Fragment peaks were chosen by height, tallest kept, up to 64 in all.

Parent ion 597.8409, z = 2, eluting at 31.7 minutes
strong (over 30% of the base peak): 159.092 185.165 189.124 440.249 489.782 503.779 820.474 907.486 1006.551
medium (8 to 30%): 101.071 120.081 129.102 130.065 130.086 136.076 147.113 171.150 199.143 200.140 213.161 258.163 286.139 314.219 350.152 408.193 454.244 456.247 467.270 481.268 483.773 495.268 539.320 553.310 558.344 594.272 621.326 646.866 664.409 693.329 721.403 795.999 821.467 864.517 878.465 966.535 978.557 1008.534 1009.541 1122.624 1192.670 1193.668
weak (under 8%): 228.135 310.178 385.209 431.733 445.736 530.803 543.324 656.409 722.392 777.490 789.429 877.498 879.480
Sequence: KGKPFYWVVA 0.99
Modifications: none; Share of listed intensity explained: 41%; Backbone bonds with an ion: 7 of 9; Organism: Cellulophaga lytica; Order not shown by the fragments: K1-G2, P4-F5
Peak identities:
189.124	y2
1009.541	y8
314.219	b3
558.344	b5
721.403	b6
907.486	b7
454.244	b7++
1006.551	b8
503.779	b8++
553.310	b9++
445.736	b7-NH3++
495.268	b8-NH3++
978.557	a8
408.193	internal PFY
594.272	internal PFYW
120.081	imm. F
136.076	imm. Y
159.092	imm. W

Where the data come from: Organisms in this study: Cellulophaga lytica and Pseudosulfitobacter pseudonitzschiae. Sample conditions: material: cells from agar colonies; medium: RMAR agar (1.2% agar). The peptides come from proteins digested with trypsin. The measurements used Orbitrap Exploris 480 as the mass spectrometer and HCD for fragmentation.